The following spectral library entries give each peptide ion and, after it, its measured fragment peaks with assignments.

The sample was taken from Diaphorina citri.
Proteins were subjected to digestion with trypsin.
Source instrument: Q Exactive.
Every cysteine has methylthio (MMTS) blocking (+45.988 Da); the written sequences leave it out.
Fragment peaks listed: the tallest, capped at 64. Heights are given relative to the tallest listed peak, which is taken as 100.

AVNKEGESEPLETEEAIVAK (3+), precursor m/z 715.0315
> 171.1128 <55%> b2
> 183.1492 <100%> int. PL-CO
> 199.0721 <13%>
> 203.1027 <18%> int. ET-CO
> 209.0918 <17%> int. EP-H2O
> 211.1440 <65%> int. PL
> 213.0866 <15%> int. ET-H2O
> 218.1502 <53%> y2
> 226.1186 <29%>
> 227.1027 <13%> int. EP
> 231.0967 <28%> int. ET
> 234.1459 <16%>
> 239.1145 <17%>
> 240.0977 <21%>
> 243.1455 <31%> int. NK
> 317.2181 <57%> y3
> 330.1282 <13%> int. EEA
> 340.1863 <40%> int. EPL
> 342.1311 <16%>
> 413.2488 <16%> b4
> 430.3011 <29%> y4
> 431.1769 <18%> int. TEEA
> 472.7214 <13%> b9++
> 501.3422 <20%> y5
> 512.2379 <14%> b10-H2O++
> 521.2458 <15%> b10++
> 524.2789 <13%> b5-H2O
> 526.2428 <14%>
> 542.2079 <33%>
> 542.2922 <28%> b5
> 544.2596 <15%>
> 591.3261 <21%> y11-H2O++
> 600.3336 <58%> y11++
> 600.8330 <71%> y11++ isotope
> 630.3794 <47%> y6
> 655.2919 <13%>
> 660.2833 <19%>
> 673.3020 <17%>
> 709.3271 <19%>
> 728.3566 <27%> b7
> 740.2881 <16%>
> 756.3212 <30%>
> 757.3145 <16%>
> 759.4236 <36%> y7
> 770.3620 <28%>
> 772.3661 <15%>
> 774.3239 <39%>
> 815.3953 <15%> b8
> 860.4719 <97%> y8
> 871.3906 <15%>
> 872.3746 <17%>
> 884.4560 <13%>
> 887.8810 <13%>
> 926.4193 <23%> b9-H2O
> 944.4352 <97%> b9
> 971.5184 <20%>
> 989.5208 <90%> y9
> 1012.4543 <17%>
> 1102.5995 <27%> y10
> 1154.6024 <14%>
> 1159.5256 <15%>
> 1160.5084 <19%>
> 1199.6521 <43%> y11
> 1757.2308 <15%>
Estimated confidence: 99%

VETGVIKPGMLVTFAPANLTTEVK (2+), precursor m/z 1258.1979
> 207.6718 <5%>
> 210.6963 <4%>
> 213.1225 <5%>
> 221.6760 <5%>
> 229.1201 <11%> b2
> 242.1867 <12%> int. IK
> 246.1805 <11%> y2
> 258.1454 <17%> int. TGV
> 265.3424 <6%>
> 277.2633 <5%>
> 283.1392 <15%> int. PAN
> 286.1212 <8%> int. PGM
> 330.1668 <8%> b3
> 357.2131 <12%> y3-H2O
> 369.1774 <9%> b4-H2O
> 370.1827 <10%>
> 371.2264 <8%> int. TGVI
> 387.1893 <30%> b4
> 396.2285 <8%>
> 399.2100 <12%>
> 423.2726 <15%>
> 441.2349 <8%>
> 458.2610 <23%> y4-H2O
> 468.2456 <18%> b5-H2O
> 470.2961 <7%>
> 476.2721 <13%> y4
> 482.2619 <12%>
> 486.2561 <64%> b5
> 500.2715 <15%>
> 571.3467 <13%> a6
> 577.3215 <10%> y5
> 581.3286 <7%> b6-H2O
> 599.3401 <32%> b6
> 633.8407 <7%>
> 709.3261 <8%>
> 727.4354 <11%> b7
> 874.4685 <8%>
> 945.5294 <10%>
> 957.8881 <7%>
> 959.5236 <12%>
> 960.0392 <10%>
> 972.5317 <44%> y9
> 988.5673 <8%>
> 1043.5658 <17%> y10
> 1144.6533 <11%>
> 1250.1993 <9%>
> 1291.6945 <14%> y12
> 1504.8561 <13%>
> 1543.8717 <23%> b15
> 1545.8453 <18%>
> 1788.9541 <77%> y17
> 1789.9631 <100%> y17 isotope
> 1917.0309 <11%> y18
> 1919.0756 <10%>
> 2537.6704 <10%>
Estimated confidence: 99%

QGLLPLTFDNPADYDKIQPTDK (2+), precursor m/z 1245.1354
> 175.1203 <8%>
> 183.1497 <16%> int. LP-CO
> 186.0879 <11%> b2
> 204.0867 <16%>
> 211.1442 <9%> int. LP
> 215.1383 <6%> int. LT
> 239.1125 <8%>
> 262.1396 <10%> y2
> 271.1764 <9%> a3
> 281.1617 <7%> b3-H2O
> 282.1438 <13%> b3-NH3
> 294.1824 <13%> int. PLT-H2O
> 299.1714 <100%> b3
> 312.1915 <19%> int. PLT
> 314.1319 <7%>
> 331.3194 <7%>
> 366.2473 <8%>
> 367.2341 <17%>
> 394.2470 <11%> b4-H2O
> 395.2311 <13%> b4-NH3
> 399.2315 <6%>
> 405.1844 <9%>
> 412.2570 <11%> b4
> 460.2407 <83%> y4
> 467.2287 <8%>
> 492.2829 <11%> b5-NH3
> 509.3138 <7%> b5
> 570.2933 <10%> y5-H2O
> 571.2808 <18%> y5-NH3
> 574.2885 <19%> int. PLTFD
> 588.2968 <9%> y5
> 674.8270 <7%>
> 688.3298 <8%> int. PLTFDN
> 701.3941 <8%> y6
> 727.9008 <8%>
> 753.3799 <8%>
> 783.3604 <8%>
> 829.4775 <19%> y7
> 971.4568 <10%>
> 1031.5060 <8%>
> 1039.5027 <33%> y18++
> 1040.0056 <48%> y18++ isotope
> 1084.5249 <10%>
> 1096.5305 <13%>
> 1107.5651 <21%> y9
> 1172.5868 <10%> y21-NH3++
> 1236.6229 <38%> p-NH3++
> 1237.1205 <80%> p-NH3++ isotope
> 1237.6050 <36%>
> 1251.1960 <9%>
> 1390.6848 <21%> y12
> 1391.6865 <33%> y12 isotope
> 1504.7286 <12%> y13
> 1505.7382 <18%> y13 isotope
> 1540.7327 <10%>
> 1543.7678 <10%>
> 1619.7704 <22%> y14
> 1654.8688 <12%>
> 1655.9109 <12%>
> 1766.8402 <14%> y15
> 1867.8937 <11%> y16
> 1868.8372 <12%>
> 2078.0024 <19%> y18
> 2078.9917 <47%>
Estimated confidence: 99%